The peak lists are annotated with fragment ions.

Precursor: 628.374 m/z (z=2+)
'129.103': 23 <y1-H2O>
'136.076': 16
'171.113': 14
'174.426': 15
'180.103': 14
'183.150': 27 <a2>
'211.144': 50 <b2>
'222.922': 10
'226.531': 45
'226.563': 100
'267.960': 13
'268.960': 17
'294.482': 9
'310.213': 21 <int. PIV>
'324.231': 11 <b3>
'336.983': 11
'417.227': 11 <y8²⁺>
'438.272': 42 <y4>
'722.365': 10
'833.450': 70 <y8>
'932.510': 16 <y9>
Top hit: IPIVPSPNPPPK
ID confidence: very likely
From protein: Protein kinase domain-containing protein (FOMPIDRAFT_1035546, S8EDT8); Neutral mass: 1254.733 Da

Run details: Organism of origin: Fomitopsis pinicola. Proteins were subjected to digestion with trypsin. Acquisition instrument: Orbitrap Exploris 480.